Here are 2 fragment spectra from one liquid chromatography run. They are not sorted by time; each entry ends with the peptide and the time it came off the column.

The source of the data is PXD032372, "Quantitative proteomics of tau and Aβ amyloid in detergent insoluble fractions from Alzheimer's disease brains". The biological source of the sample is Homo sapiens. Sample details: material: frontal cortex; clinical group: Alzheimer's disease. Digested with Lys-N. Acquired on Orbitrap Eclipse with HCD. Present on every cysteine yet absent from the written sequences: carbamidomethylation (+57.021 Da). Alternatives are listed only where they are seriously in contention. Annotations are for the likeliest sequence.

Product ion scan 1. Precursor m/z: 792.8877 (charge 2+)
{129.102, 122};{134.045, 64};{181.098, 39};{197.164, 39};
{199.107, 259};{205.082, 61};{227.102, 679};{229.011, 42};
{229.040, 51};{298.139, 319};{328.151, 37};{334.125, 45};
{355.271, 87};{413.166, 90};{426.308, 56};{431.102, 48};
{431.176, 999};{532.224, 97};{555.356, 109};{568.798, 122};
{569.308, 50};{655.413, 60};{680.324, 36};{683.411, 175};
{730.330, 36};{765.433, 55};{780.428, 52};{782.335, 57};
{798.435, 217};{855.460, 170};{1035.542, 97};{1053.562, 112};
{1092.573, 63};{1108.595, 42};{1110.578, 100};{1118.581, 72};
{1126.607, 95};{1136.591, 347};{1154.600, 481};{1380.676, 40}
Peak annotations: y_1 +D = 134.045 | y_2 +A = 205.082 | y_3 +E = 334.125 | y_4 +P = 431.176 | y_5 +T = 532.224 | y_7 +PT = 730.330 | b_3 +KII = 355.271 | b_4 +A = 426.308 | b_5 +E = 555.356 | b_7 +GA = 683.411 | b_8 +N(deam) = 798.435 | b_9 +G = 855.460 | b_11 +PT = 1053.562 | b_12 +T = 1154.600 | y_4-18 = 413.166 | b_8-18 = 780.428 | b_11-18 = 1035.542 | b_12-18 = 1136.591 | b_12-18^2+ = 568.798 | a_7 = 655.413 | a_12 = 1126.607 | PT-18 internal = 181.098 | PT internal = 199.107 | PE internal = 227.102 | PEA internal = 298.139 | TPE internal = 328.151
Possible identities:
  KIIAEGAN(deam)GPTTPEAD | 0.99
Retention time: 47.7 min

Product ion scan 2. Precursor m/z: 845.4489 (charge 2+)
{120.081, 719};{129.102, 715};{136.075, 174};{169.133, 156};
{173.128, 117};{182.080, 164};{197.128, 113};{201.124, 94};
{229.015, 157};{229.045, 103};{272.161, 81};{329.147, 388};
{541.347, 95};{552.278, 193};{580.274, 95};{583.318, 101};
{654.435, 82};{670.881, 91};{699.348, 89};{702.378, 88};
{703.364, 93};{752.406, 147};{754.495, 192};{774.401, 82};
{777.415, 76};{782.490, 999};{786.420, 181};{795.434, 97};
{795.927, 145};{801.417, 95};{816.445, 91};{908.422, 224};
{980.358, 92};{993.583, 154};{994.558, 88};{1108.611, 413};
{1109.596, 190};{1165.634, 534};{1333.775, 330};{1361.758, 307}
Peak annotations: y_1 +Y = 182.080 | y_2 +F = 329.147 | y_8 = 908.422 | b_2 +SI = 201.124 | b_3 +A = 272.161 | b_5 +LR = 541.347 | b_6 +I = 654.435 | b_7 +Q = 782.490 | b_9 +PN = 993.583 | b_10 +D = 1108.611 | b_11 +G = 1165.634 | b_11^2+ = 583.318 | b_13 +PV = 1361.758 | a_2 = 173.128 | a_7 = 754.495 | PV-28 internal = 169.133 | PV internal = 197.128 | PNDGPV internal = 580.274 | immonium F = 120.081 | immonium Y = 136.075
Possible identities:
  SIALRIQPNDGPVFY | 0.99
Retention time: 91.0 min